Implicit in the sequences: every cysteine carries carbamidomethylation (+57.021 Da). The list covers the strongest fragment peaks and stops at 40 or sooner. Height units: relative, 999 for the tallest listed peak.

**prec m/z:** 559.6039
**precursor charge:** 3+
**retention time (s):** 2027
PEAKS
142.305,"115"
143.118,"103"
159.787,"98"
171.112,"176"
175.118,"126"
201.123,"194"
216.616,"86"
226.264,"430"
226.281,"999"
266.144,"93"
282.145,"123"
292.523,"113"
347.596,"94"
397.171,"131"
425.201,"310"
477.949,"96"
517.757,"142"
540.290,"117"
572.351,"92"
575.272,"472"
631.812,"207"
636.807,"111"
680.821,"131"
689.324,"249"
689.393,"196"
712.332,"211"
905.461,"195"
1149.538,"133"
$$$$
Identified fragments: 575.272 y9++ | 689.324 y11++ | 631.812 y10++ | 689.393 y5 | 905.461 y7 | 517.757 y8++ | 1149.538 y9 | 397.171 b4-H2O | 680.821 y11-NH3++ | 175.118 y1 | 282.145 b3-H2O
Sequence: EGLDLDESEEEKKR
Posterior probability: 0.99
Alternatives: none found
Chemical formula: C68H113N19O30
Share of listed intensity explained: 38%
Protein match: Histidine kinase/HSP90-like ATPase domain-containing protein (CHLRE_09g386750v5, A8J1U1)
Position in protein: 520-533
Observed mass: 1675.790 Da
Residues whose order the peaks leave open: E1-L3, S8-E9, E10-K13

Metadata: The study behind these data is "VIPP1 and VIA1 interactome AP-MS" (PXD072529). Species in the dataset: Synechocystis sp. PCC 6803 and Chlamydomonas reinhardtii. The sample: extract: co-immunoprecipitation eluate, in-gel trypsin digest. Peptides were generated by digestion with trypsin. For these spectra the fragmentation method was HCD.